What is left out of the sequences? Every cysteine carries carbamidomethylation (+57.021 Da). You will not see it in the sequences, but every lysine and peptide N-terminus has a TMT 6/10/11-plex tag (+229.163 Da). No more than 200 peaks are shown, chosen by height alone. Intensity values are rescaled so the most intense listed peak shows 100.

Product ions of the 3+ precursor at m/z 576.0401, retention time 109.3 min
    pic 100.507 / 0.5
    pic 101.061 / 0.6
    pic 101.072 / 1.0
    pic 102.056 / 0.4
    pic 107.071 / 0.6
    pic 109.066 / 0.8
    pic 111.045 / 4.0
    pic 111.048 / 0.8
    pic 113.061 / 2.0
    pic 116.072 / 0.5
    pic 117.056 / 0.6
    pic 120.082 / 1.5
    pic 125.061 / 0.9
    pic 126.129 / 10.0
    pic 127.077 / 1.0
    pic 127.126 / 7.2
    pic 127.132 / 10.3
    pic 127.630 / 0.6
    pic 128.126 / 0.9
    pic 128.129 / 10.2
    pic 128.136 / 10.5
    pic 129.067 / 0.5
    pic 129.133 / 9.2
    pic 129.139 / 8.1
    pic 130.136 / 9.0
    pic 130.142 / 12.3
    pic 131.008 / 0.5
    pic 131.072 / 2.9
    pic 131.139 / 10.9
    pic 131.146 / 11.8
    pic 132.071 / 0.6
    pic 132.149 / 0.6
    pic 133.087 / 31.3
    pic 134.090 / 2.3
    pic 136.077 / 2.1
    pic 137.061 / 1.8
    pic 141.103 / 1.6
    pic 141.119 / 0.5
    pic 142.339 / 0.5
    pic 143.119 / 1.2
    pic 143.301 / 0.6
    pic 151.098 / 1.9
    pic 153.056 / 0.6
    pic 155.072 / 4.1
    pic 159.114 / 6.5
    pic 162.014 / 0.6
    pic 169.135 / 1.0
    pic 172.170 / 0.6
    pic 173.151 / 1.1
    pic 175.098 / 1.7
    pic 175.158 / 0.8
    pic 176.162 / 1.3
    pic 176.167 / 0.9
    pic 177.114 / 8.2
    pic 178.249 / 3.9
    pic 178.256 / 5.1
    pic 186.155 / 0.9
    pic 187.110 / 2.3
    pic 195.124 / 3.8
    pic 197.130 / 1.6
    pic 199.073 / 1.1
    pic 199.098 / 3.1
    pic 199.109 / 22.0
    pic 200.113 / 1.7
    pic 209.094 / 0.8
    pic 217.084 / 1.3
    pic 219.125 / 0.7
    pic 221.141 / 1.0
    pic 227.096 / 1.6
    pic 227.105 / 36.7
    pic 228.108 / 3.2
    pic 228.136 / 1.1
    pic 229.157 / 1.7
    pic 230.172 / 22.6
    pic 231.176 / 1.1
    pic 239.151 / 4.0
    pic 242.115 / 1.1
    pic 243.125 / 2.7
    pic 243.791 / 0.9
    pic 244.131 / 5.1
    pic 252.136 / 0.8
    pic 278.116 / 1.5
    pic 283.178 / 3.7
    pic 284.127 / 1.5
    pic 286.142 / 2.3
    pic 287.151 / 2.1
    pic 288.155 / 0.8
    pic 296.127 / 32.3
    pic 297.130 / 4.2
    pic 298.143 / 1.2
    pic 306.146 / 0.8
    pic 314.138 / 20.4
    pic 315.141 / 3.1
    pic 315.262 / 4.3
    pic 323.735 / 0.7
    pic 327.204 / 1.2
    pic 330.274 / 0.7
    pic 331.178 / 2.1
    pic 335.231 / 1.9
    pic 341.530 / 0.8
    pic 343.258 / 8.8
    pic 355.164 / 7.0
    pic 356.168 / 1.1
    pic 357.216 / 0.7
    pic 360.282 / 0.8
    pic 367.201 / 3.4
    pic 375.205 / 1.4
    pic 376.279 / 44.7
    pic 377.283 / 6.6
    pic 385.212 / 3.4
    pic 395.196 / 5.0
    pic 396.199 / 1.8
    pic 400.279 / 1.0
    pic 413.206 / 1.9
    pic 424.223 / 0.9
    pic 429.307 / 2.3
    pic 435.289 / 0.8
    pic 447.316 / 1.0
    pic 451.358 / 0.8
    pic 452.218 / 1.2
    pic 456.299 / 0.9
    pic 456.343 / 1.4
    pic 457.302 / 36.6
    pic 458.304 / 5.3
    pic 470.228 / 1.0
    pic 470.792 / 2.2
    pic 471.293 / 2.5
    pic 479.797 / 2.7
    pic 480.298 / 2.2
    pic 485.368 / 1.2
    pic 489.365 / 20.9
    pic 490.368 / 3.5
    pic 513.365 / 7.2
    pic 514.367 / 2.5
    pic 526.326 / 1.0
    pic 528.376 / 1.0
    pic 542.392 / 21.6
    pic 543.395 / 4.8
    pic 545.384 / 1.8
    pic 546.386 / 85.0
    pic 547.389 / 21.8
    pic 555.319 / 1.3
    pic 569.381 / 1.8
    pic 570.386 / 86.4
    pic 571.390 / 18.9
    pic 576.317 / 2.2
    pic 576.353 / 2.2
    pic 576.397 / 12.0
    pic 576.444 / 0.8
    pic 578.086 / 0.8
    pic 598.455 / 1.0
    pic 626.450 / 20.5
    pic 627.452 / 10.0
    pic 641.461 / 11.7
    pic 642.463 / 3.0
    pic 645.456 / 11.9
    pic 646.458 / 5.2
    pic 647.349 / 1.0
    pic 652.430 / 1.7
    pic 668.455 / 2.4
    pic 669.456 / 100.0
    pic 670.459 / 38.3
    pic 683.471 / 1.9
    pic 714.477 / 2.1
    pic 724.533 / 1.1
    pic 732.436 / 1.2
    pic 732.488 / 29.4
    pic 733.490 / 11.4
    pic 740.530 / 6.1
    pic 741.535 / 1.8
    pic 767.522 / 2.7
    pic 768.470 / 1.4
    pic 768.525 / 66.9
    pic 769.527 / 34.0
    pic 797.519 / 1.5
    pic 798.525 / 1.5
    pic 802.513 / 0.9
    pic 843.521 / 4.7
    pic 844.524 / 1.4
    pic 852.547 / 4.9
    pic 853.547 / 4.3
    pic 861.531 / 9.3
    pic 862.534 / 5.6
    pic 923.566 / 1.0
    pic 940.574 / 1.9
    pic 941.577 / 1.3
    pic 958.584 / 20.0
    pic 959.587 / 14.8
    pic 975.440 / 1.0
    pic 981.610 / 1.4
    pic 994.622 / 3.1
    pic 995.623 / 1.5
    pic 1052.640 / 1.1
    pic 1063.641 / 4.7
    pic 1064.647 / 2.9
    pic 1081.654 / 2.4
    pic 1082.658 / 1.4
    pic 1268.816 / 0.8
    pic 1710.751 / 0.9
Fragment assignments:
669.456,b4+
570.386,b3+
546.386,y3+
768.525,b5+
376.279,y1+
670.459,b4+ isotope
227.105,internal PE
457.302,b2+
769.527,b5+ isotope
296.127,internal PES-H2O
732.488,y5+
230.172,cleaved tag
199.109,internal PE-CO
547.389,y3+ isotope
542.392,a3+
489.365,y2+
314.138,internal PES
958.584,y7+
571.390,b3+ isotope
959.587,y7+ isotope
130.142,tag reporter
645.456,y4+
131.146,tag reporter
641.461,a4+
733.490,y5+ isotope
131.139,tag reporter
128.136,tag reporter
127.132,tag reporter
128.129,tag reporter
126.129,tag reporter
861.531,y6+
129.133,tag reporter
130.136,tag reporter
343.258,b1+
129.139,tag reporter
127.126,tag reporter
377.283,y1+ isotope
159.114,internal SV-CO
740.530,a5+
862.534,y6+ isotope
458.304,b2+ isotope
646.458,y4+ isotope
244.131,internal SVG
543.395,a3+ isotope
843.521,y6-H2O+
1063.641,b8-H2O+
315.262,a1+
297.130,internal PES-H2O isotope
490.368,y2+ isotope
228.108,internal PE isotope
315.141,internal PES isotope
994.622,b7+
642.463,a4+ isotope
1064.647,b8-H2O+ isotope
479.797,y7++
471.293,y7-H2O++ isotope
1081.654,b8+
187.110,internal SV
429.307,a2+
480.298,y7++ isotope
470.792,y7-H2O++
714.477,y5-H2O+
940.574,y7-H2O+
413.206,internal VPES
741.535,a5+ isotope
652.430,b4-NH3+
200.113,internal PE-CO isotope
197.130,internal VP
995.623,b7+ isotope
1082.658,b8+ isotope
844.524,y6-H2O+ isotope
217.084,internal ES
941.577,y7-H2O+ isotope
327.204,internal NLV
231.176,cleaved tag isotope
228.136,internal NL
199.073,internal ES-H2O
470.228,internal PESVG
169.135,internal VP-CO
528.376,y3-H2O+
128.126,tag reporter
209.094,internal PE-H2O
357.216,internal SVGL
132.149,tag reporter isotope
102.056,E immonium
What it could be: {"LNLVVPESVGLK": "99%"}
Modified residues: only the fixed ones; Formula: C74[13C]8H142N16[15N]2O21; Calculated mass: 1725.0806 Da; Error: +10.3 ppm; Explained intensity: 80%; Protein match: LiaI-LiaF-like transmembrane region domain-containing protein (Dhaf_1234, B8G176); Protein positions: 244-255; Protein's organism: Desulfitobacterium hafniense; Residues whose order the peaks leave open: none

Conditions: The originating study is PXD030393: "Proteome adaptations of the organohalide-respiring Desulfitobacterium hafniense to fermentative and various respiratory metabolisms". Sample origin: Desulfitobacterium hafniense DCB-2. Sample details: strain: DCB-2; material: cells; extract: OFF-Gel peptide fraction; fraction: 06. For digestion, trypsin was used. Note that the data were acquired on Orbitrap Fusion Lumos with HCD fragmentation.